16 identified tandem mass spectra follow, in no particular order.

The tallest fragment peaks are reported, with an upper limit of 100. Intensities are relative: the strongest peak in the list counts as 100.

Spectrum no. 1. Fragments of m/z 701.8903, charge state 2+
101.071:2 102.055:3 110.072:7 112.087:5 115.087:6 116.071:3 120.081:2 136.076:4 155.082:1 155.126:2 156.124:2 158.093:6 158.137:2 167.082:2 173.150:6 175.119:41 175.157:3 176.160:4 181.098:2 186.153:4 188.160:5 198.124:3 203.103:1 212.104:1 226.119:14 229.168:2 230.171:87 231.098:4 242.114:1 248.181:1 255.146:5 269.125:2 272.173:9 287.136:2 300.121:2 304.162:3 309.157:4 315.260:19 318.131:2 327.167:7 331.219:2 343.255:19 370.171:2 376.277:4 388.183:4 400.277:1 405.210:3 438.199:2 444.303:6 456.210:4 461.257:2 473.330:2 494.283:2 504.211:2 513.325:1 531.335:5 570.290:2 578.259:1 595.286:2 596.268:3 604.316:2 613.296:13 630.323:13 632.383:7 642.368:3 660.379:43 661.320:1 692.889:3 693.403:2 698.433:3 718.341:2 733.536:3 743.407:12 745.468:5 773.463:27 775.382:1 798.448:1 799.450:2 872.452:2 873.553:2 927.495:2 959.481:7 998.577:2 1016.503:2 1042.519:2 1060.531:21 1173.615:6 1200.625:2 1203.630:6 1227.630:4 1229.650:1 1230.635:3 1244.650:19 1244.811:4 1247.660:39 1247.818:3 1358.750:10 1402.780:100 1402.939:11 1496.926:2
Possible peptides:
1. (+229.16)-ITSEIPQTER 99%
Precursor mass error: -0.4 ppm
Peak assignments: 1402.78 prec, 230.17 intact tag, 660.38 b4, 175.12 y1, 773.46 b5, 1060.53 y9, 343.26 b1, 315.26 a1, 630.32 y5, 613.30 y5-NH3, 743.41 y6, 632.38 a4, 327.17 int PQT, 959.48 y8, 158.09 y1-NH3, 444.30 b2, 745.47 a5, 112.09 imm(R-NH3), 531.34 b3, 456.21 int PQTE, 388.18 y3-NH3, 309.16 int PQT-H2O, 304.16 y2, 692.89 prec-H2O++, 642.37 b4-H2O, 102.06 imm(E), 405.21 y3, 872.45 y7, 287.14 y2-NH3, 1042.52 y9-H2O, 318.13 int TSE, 998.58 b7, 300.12 int TSE-H2O, 101.07 imm(Q), 513.33 b3-H2O

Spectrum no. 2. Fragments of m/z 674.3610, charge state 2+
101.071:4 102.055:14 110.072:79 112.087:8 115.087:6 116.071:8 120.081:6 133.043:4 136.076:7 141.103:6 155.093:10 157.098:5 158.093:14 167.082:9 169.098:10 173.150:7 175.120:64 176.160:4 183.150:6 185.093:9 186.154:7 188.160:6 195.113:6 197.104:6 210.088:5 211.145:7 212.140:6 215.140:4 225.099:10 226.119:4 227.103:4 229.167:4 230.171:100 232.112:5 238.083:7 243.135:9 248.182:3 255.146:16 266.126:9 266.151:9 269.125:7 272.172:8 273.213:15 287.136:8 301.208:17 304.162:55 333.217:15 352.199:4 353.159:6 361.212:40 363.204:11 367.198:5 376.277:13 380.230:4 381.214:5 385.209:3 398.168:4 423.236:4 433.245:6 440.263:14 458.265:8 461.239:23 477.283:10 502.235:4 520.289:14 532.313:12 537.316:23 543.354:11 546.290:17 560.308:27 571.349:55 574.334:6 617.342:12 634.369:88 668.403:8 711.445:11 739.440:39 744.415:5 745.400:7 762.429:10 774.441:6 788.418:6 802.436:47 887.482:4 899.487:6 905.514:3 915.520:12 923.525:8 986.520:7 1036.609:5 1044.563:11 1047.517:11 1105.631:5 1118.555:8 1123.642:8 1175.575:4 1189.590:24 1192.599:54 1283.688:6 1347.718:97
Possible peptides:
1. (+229.16)-AC(+57.02)VLELEER 99%
Precursor mass error: +0.6 ppm
Peak assignments: 230.17 intact tag, 1347.72 prec, 175.12 y1, 304.16 y2, 802.44 b5, 560.31 b3, 461.24 b2, 546.29 y4, 301.21 b1, 273.21 a1, 158.09 y1-NH3, 102.06 imm(E), 532.31 a3, 915.52 b6, 1047.52 y8, 1044.56 b7, 112.09 imm(R-NH3), 287.14 y2-NH3, 788.42 y6, 774.44 a5, 433.25 a2, 887.48 y7, 133.04 imm(C(cam)), 502.24 int C(+57.02)VLE

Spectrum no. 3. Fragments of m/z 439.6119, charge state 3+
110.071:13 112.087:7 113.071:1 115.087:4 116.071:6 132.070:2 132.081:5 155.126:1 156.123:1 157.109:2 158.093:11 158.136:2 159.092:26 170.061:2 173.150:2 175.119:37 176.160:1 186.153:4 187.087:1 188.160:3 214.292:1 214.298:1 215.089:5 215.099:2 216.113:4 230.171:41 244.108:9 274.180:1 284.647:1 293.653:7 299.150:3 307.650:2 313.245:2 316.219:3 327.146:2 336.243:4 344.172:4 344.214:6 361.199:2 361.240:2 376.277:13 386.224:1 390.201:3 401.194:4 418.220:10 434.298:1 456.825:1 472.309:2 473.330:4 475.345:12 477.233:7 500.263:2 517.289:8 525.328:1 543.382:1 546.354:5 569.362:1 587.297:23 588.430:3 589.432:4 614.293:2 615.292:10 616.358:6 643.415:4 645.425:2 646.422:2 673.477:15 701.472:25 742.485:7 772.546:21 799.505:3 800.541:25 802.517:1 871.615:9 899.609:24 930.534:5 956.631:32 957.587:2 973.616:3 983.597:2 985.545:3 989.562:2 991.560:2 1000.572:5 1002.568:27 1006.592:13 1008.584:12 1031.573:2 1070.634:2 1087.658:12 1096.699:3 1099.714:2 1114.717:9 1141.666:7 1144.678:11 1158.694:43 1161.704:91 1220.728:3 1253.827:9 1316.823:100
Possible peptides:
1. (+229.16)-NK(+229.16)VVGWR 99%
Precursor mass error: +0.6 ppm
Peak assignments: 1316.82 prec, 230.17 intact tag, 175.12 y1, 956.63 b5, 159.09 imm(W), 800.54 b3, 701.47 b2, 899.61 b4, 772.55 a3, 673.48 a2, 158.09 y1-NH3, 418.22 y3, 871.62 a4, 517.29 y4, 112.09 imm(R-NH3), 344.21 b1, 616.36 y5, 344.17 y2-NH3, 401.19 y3-NH3, 973.62 y6, 316.22 a1, 157.11 y1-H2O, 361.20 y2, 500.26 y4-NH3

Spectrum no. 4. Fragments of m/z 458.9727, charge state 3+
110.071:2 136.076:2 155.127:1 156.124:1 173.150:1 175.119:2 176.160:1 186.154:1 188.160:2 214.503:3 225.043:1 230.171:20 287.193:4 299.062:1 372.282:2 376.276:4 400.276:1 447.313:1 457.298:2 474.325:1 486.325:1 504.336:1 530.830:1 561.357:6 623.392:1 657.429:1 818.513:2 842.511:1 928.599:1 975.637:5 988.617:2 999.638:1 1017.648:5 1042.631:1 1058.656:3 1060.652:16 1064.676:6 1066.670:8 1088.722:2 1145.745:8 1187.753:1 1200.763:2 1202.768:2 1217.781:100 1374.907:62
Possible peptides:
1. (+229.16)-GLGK(+229.16)GGAK(+229.16) 90%
Precursor mass error: -0.0 ppm
Peak assignments: 1374.91 prec, 230.17 intact tag, 561.36 y4, 975.64 y6, 376.28 y1, 287.19 b1, 1088.72 y7, 372.28 a2, 457.30 b3, 400.28 b2, 504.34 y3, 447.31 y2, 486.33 y3-H2O, 999.64 b7, 928.60 b6

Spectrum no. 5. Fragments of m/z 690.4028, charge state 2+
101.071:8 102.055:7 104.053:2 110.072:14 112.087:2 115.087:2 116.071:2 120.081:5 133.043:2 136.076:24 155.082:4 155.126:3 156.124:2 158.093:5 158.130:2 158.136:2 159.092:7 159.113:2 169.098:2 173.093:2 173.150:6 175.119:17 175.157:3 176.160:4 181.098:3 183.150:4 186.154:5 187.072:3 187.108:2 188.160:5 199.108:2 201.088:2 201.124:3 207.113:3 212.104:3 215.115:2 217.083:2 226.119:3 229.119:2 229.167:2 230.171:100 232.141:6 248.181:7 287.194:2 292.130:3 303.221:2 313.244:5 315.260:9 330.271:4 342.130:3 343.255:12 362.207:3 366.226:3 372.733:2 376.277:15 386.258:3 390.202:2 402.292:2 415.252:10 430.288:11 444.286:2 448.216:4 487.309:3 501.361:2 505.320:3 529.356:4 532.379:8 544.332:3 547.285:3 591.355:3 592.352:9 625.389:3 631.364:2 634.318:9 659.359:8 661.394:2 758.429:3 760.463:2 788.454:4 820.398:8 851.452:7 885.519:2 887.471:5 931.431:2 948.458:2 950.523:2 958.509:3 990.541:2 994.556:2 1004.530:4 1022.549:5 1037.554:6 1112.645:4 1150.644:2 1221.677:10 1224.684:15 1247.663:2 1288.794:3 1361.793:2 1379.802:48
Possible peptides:
1. (+229.16)-LSVC(+57.02)VSEK(+229.16) 99%
Precursor mass error: +1.1 ppm
Peak assignments: 230.17 intact tag, 1379.80 prec, 376.28 y1, 343.26 b1, 430.29 b2, 315.26 a1, 592.35 y3, 102.06 imm(E), 851.45 y5, 1037.55 y7, 529.36 b3, 788.45 b5, 1004.53 b7, 505.32 y2, 487.31 y2-H2O, 501.36 a3, 950.52 y6, 760.46 a5, 133.04 imm(C(cam)), 402.29 a2

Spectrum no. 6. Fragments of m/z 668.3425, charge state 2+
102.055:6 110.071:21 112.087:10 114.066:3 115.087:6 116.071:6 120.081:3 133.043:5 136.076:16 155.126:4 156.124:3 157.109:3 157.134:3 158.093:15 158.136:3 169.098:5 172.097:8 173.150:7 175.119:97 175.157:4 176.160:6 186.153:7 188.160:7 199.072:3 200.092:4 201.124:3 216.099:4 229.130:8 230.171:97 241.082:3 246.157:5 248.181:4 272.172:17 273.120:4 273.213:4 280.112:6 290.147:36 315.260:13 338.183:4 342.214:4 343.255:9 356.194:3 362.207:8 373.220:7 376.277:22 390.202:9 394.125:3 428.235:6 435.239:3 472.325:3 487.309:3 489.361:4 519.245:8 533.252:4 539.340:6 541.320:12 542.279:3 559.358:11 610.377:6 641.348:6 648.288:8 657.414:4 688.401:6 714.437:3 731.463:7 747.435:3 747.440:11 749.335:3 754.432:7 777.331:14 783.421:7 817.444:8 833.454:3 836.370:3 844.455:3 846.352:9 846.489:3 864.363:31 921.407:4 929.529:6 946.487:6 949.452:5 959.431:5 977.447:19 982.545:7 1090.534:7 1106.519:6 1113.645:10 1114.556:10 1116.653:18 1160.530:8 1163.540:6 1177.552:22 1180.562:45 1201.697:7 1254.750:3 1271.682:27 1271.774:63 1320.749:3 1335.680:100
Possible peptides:
1. (+229.16)-C(+57.02)EEESLLAR 99%
Precursor mass error: +0.1 ppm
Peak assignments: 1335.68 prec, 175.12 y1, 230.17 intact tag, 864.36 b5, 977.45 b6, 158.09 y1-NH3, 777.33 b4, 559.36 y5, 112.09 imm(R-NH3), 846.35 b5-H2O, 390.20 b1, 648.29 b3, 229.13 y2-NH3, 817.44 y7, 519.25 b2, 362.21 a1, 1090.53 b7, 688.40 y6, 946.49 y8, 102.06 imm(E), 959.43 b6-H2O, 246.16 y2, 949.45 a6, 133.04 imm(C(cam)), 342.21 y3-NH3, 836.37 a5, 157.11 y1-H2O, 472.33 y4, 749.34 a4

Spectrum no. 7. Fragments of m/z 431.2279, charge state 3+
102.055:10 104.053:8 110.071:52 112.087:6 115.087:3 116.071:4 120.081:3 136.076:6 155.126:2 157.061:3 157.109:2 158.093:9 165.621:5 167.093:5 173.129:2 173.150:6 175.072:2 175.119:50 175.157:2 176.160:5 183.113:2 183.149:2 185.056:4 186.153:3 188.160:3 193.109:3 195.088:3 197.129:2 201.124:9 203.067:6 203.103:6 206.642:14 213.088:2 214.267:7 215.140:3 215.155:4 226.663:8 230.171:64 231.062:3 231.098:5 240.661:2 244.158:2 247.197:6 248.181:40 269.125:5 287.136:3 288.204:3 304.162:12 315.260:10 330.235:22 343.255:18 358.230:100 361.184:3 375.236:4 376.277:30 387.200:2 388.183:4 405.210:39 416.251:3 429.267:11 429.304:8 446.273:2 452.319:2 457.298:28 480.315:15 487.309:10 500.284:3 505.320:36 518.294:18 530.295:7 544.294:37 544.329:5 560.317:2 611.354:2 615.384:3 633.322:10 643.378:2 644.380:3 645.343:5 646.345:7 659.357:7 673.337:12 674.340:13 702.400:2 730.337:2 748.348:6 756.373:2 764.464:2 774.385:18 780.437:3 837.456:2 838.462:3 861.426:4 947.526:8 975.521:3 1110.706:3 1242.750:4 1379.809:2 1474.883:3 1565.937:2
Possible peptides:
1. (+229.16)-QVSDDLTER 99%
Precursor mass error: +0.0 ppm
Peak assignments: 358.23 b1, 230.17 intact tag, 175.12 y1, 405.21 y3, 457.30 b2, 330.24 a1, 774.39 b5, 518.29 y4, 304.16 y2, 633.32 y5, 102.06 imm(E), 158.09 y1-NH3, 429.30 a2, 659.36 b4, 748.35 y6, 112.09 imm(R-NH3), 544.33 b3, 388.18 y3-NH3, 287.14 y2-NH3, 500.28 y4-H2O, 756.37 b5-H2O, 730.34 y6-H2O, 387.20 y3-H2O, 157.11 y1-H2O

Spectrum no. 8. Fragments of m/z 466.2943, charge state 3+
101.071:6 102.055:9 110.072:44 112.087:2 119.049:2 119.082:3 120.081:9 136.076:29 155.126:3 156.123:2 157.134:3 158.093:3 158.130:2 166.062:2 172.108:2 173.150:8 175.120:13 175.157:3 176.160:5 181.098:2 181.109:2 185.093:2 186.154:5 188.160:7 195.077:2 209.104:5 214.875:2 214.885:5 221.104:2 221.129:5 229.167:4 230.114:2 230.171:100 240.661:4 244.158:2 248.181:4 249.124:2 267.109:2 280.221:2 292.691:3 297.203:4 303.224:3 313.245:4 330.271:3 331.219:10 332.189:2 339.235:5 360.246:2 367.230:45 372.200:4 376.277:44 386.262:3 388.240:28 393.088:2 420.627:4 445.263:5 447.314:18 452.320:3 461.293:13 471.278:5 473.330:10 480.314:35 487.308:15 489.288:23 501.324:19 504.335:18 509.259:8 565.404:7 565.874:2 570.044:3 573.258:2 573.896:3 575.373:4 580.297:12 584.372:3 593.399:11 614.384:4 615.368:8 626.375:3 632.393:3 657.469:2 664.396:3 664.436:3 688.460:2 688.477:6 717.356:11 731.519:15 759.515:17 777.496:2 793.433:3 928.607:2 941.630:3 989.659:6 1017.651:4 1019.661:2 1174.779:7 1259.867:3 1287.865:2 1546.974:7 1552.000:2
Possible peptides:
1. (+229.16)-HLLATQQK(+229.16) 99%
Precursor mass error: +0.5 ppm
Peak assignments: 230.17 intact tag, 367.23 b1, 110.07 imm(H), 376.28 y1, 480.31 b2, 504.34 y2, 487.31 y2-NH3, 593.40 b3, 615.37 y3-NH3, 565.40 a3, 101.07 imm(Q), 339.24 a1, 240.66 b2++, 614.38 y3-H2O, 297.20 b3++, 664.44 b4, 632.39 y3, 452.32 a2, 244.16 y2-NH3++

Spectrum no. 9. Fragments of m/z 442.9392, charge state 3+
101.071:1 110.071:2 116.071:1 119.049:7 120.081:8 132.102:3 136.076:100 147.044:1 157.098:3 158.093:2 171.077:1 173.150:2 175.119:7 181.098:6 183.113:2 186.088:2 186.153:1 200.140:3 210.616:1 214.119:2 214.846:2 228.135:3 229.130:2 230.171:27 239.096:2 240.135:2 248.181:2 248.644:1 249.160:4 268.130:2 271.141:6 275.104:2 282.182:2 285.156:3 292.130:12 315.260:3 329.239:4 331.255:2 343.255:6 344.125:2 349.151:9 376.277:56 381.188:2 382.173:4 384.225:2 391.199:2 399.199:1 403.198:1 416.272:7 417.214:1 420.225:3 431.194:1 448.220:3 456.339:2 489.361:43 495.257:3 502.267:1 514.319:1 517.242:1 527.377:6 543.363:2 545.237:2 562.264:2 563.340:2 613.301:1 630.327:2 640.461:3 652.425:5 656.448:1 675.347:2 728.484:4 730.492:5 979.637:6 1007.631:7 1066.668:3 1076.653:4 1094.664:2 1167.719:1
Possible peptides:
1. (+229.16)-VSFSK(+229.16)STI 90%
Precursor mass error: -0.2 ppm
Peak assignments: 230.17 intact tag, 120.08 imm(F), 1007.63 b5, 416.27 b2, 979.64 a5, 329.24 b1, 1076.65 b6-H2O, 1066.67 a6, 132.10 y1, 563.34 b3, 1094.66 b6

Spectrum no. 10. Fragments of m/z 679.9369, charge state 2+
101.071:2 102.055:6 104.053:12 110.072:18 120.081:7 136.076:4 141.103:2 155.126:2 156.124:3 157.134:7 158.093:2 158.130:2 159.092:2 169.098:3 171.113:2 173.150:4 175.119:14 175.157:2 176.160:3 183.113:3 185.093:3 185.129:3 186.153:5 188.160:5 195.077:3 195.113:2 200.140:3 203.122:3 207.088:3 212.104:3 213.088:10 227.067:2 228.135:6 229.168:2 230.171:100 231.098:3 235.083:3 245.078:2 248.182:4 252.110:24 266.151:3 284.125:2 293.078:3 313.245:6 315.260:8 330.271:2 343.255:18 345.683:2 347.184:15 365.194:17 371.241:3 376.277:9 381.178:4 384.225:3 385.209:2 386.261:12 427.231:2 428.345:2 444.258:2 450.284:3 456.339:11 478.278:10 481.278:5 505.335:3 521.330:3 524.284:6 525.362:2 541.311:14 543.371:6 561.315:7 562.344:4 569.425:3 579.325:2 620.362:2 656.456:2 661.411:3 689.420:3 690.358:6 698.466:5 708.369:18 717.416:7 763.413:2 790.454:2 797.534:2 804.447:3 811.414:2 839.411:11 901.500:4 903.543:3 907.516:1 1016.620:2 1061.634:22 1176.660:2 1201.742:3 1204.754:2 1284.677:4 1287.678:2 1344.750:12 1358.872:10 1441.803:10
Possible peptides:
1. (+229.16)-LILEVGEK(+229.16) 90%
Precursor mass error: +0.4 ppm
Peak assignments: 230.17 intact tag, 343.26 b1, 456.34 b2, 1358.87 prec, 376.28 y1, 315.26 a1, 102.06 imm(E), 698.47 b4, 562.34 y3, 569.43 b3, 661.41 y4, 903.54 y6, 790.45 y5, 428.35 a2, 1016.62 y7, 797.53 b5

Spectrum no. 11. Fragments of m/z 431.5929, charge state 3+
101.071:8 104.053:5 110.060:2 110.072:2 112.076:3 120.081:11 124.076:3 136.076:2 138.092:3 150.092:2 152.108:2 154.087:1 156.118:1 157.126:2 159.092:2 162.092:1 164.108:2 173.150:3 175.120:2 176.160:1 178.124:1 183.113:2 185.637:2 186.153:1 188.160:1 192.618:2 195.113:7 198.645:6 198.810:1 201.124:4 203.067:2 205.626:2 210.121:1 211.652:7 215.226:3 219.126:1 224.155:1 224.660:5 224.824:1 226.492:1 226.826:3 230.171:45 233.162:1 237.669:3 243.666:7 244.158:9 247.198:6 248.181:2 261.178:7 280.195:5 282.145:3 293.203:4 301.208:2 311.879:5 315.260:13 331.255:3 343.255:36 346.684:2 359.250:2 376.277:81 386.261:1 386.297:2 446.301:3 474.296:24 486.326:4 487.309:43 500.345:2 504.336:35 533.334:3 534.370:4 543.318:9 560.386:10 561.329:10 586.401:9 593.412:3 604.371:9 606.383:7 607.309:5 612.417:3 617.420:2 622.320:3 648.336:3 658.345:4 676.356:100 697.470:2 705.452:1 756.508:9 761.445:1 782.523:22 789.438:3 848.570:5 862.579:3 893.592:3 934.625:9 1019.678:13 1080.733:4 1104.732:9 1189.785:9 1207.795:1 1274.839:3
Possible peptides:
1. (+229.16)-LMSDLQK(+229.16) 99%
Precursor mass error: -0.5 ppm
Peak assignments: 676.36 b4, 376.28 y1, 230.17 intact tag, 487.31 y2-NH3, 343.26 b1, 504.34 y2, 474.30 b2, 315.26 a1, 561.33 b3, 244.16 y2-NH3++, 543.32 b3-H2O, 101.07 imm(Q), 104.05 imm(M), 658.35 b4-H2O, 486.33 y2-H2O, 446.30 a2, 533.33 a3, 789.44 b5, 617.42 y3, 359.25 y1-NH3, 203.07 int SD, 761.45 a5

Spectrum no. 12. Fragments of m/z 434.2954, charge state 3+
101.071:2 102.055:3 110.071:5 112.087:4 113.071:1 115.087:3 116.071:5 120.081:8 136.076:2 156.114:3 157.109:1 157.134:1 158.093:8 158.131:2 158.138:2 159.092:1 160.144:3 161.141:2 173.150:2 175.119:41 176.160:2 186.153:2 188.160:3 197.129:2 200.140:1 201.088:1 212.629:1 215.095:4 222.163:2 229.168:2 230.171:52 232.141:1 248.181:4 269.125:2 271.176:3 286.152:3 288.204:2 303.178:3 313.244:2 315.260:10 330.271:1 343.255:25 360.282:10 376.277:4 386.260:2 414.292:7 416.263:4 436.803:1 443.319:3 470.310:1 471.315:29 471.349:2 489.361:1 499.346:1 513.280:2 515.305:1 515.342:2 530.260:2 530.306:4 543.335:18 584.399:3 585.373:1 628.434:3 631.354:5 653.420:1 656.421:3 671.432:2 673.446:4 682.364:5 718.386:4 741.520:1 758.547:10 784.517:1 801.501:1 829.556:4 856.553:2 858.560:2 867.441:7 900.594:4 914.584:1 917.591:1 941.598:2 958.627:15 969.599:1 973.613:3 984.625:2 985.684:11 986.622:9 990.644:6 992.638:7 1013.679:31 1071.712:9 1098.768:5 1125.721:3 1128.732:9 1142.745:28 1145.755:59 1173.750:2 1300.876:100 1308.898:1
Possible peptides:
1. (+229.16)-IAELK(+229.16)LR 99%
Precursor mass error: -0.0 ppm
Peak assignments: 1300.88 prec, 230.17 intact tag, 175.12 y1, 1013.68 b5, 343.26 b1, 543.34 b3, 958.63 y6, 985.68 a5, 315.26 a1, 758.55 y4, 158.09 y1-NH3, 414.29 b2, 112.09 imm(R-NH3), 271.18 y2-NH3, 102.06 imm(E), 656.42 b4, 628.43 y3-NH3, 671.43 int AELK(+229.16), 288.20 y2, 515.34 a3, 941.60 y6-NH3, 741.52 y4-NH3, 157.11 y1-H2O

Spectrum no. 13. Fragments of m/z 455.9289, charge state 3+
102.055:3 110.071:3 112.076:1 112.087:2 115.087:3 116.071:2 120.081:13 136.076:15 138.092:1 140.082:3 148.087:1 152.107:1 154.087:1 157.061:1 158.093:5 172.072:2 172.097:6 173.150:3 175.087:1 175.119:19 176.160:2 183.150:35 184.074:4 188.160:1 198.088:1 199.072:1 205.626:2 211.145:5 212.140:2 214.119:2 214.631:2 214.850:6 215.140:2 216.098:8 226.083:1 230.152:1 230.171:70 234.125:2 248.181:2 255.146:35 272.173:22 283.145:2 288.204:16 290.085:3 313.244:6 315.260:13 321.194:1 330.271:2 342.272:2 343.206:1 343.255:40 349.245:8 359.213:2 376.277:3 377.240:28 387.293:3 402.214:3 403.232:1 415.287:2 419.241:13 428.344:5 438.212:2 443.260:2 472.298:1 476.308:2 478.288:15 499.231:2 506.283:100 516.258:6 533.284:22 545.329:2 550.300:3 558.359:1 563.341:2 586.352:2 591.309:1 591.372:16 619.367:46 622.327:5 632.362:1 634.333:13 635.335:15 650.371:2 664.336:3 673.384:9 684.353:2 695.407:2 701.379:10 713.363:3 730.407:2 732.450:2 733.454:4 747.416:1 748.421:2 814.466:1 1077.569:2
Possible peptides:
1. (+229.16)-FELLTNFPR 99%
Precursor mass error: -0.5 ppm
Peak assignments: 506.28 b2, 230.17 intact tag, 619.37 b3, 255.15 y2-NH3, 377.24 b1, 272.17 y2, 533.28 y4, 175.12 y1, 591.37 a3, 478.29 a2, 120.08 imm(F), 419.24 y3, 634.33 y5, 216.10 int TN, 349.25 a1, 516.26 y4-NH3, 158.09 y1-NH3, 102.06 imm(E), 402.21 y3-NH3, 112.09 imm(R-NH3), 732.45 b4, 215.14 int LT, 747.42 y6, 198.09 int TN-H2O

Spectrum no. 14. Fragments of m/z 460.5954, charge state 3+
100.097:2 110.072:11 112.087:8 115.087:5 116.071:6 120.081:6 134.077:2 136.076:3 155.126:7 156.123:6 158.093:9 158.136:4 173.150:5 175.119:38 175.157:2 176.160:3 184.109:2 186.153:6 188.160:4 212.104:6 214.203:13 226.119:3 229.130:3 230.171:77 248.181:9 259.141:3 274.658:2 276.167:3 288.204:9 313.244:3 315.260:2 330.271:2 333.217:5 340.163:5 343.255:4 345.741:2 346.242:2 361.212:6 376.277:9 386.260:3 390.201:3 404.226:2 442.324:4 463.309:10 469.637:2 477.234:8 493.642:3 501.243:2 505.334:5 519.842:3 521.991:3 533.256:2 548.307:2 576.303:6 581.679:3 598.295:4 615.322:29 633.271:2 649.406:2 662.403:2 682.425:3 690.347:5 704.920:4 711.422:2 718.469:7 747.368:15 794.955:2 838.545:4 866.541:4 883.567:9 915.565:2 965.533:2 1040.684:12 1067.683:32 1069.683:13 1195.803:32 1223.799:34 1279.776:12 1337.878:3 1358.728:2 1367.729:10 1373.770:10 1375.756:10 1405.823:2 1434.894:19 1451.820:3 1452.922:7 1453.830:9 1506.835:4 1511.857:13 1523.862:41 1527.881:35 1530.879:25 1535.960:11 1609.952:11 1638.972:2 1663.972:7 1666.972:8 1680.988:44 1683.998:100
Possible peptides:
1. (+229.16)-C(+57.02)SVNGVASK(+229.16) 90%
Precursor mass error: -0.0 ppm
Peak assignments: 230.17 intact tag, 747.37 b5, 463.31 y2, 376.28 y1, 477.23 b2, 576.30 b3, 690.35 b4, 390.20 b1, 548.31 a3

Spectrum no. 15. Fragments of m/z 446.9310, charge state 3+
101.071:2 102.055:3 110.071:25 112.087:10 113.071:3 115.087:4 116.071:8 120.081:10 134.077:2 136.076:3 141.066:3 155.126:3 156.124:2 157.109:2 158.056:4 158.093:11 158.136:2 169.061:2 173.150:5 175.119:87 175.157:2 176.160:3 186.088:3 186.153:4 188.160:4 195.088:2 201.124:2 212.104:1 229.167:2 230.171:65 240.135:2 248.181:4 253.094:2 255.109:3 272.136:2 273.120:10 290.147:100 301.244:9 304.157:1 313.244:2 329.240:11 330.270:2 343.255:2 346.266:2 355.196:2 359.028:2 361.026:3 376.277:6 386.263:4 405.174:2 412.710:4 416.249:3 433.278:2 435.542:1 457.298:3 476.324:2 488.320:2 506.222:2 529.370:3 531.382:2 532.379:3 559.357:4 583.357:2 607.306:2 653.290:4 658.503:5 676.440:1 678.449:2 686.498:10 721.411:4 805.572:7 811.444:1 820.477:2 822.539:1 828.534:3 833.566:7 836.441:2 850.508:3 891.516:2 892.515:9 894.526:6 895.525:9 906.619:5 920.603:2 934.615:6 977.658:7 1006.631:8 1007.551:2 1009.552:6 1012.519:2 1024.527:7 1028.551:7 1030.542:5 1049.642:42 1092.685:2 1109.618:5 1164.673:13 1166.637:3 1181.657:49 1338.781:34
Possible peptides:
1. (+229.16)-VK(+229.16)FTDDR 99%
Precursor mass error: +0.2 ppm
Peak assignments: 290.15 y2, 175.12 y1, 230.17 intact tag, 1049.64 b5, 1338.78 prec, 1164.67 b6, 158.09 y1-NH3, 329.24 b1, 273.12 y2-NH3, 686.50 b2, 112.09 imm(R-NH3), 120.08 imm(F), 301.24 a1, 805.57 a3, 833.57 b3, 934.62 b4, 658.50 a2, 906.62 a4, 721.41 int K(+229.16)FTD, 653.29 y5, 157.11 y1-H2O, 405.17 y3, 506.22 y4, 272.14 y2-H2O

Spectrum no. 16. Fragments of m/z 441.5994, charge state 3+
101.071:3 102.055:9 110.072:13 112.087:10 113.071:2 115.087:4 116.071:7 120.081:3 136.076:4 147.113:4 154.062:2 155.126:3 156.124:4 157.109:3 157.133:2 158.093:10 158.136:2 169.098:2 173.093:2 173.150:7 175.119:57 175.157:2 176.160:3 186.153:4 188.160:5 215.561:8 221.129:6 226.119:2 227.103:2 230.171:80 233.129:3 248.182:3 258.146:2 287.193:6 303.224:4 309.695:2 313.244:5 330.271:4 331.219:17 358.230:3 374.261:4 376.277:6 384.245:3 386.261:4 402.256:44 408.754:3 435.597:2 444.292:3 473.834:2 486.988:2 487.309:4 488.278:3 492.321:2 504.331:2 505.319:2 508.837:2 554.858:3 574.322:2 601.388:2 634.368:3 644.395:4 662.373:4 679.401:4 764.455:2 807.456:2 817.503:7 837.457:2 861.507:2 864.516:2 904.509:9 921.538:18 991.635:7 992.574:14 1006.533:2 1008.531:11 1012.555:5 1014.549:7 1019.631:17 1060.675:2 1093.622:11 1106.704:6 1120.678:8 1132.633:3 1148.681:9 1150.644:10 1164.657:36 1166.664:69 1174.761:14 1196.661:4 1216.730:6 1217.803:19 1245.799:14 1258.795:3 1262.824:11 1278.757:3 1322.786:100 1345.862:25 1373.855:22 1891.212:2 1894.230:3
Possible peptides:
1. (+229.16)-TAPYK(+229.16)ER 98%
Precursor mass error: +0.3 ppm
Peak assignments: 1322.79 prec, 230.17 intact tag, 175.12 y1, 402.26 b2, 921.54 y5, 1019.63 b5, 331.22 b1, 992.57 y6, 112.09 imm(R-NH3), 158.09 y1-NH3, 1148.68 b6, 102.06 imm(E), 904.51 y5-NH3, 1120.68 a6, 991.64 a5, 374.26 a2, 303.22 a1, 662.37 b4, 136.08 imm(Y), 644.40 y3-NH3, 157.11 y1-H2O, 488.28 y6-NH3++, 384.25 b2-H2O, 807.46 y4-NH3, 435.60 prec-H2O+++

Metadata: Sample species: Homo sapiens. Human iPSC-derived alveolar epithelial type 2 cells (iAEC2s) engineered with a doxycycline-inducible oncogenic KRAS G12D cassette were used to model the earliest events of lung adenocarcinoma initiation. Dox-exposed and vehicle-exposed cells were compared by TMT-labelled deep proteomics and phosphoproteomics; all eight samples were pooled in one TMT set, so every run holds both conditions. Proteins were cut into peptides with trypsin. Note that the instrument was Q Exactive HF-X. Fragment m/z values are singly charged equivalents where a charge could be assigned, and as recorded otherwise.